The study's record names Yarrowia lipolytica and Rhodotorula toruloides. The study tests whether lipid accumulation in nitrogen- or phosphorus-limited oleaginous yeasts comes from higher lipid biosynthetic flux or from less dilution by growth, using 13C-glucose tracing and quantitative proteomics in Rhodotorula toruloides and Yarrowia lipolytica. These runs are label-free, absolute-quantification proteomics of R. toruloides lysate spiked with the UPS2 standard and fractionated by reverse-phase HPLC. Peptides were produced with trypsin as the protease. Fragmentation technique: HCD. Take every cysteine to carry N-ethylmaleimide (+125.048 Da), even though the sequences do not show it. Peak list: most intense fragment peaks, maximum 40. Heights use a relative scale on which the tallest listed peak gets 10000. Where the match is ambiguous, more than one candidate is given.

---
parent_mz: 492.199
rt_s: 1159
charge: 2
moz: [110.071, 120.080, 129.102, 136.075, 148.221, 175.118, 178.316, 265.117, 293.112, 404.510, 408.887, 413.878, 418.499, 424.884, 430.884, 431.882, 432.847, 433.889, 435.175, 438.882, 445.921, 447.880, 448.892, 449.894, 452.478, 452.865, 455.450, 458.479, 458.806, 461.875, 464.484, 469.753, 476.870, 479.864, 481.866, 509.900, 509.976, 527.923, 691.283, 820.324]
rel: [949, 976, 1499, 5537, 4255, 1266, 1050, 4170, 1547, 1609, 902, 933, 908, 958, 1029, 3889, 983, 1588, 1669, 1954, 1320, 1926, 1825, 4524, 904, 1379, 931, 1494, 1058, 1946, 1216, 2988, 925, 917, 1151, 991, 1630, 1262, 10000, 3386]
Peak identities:
175.118 y1 +R
691.283 y6
820.324 y7 +E
293.112 b2 +YE
265.117 a2
136.075 immonium Y
Match: YEGCSGSR (high, 85%) / something unlisted (very low, 15%)
Mods: only the fixed ones
Chemical formula: C39H58N12O16S
Monoisotopic mass: 982.3814 Da
Bond coverage: 3 of 7
Observed mass: 982.383 Da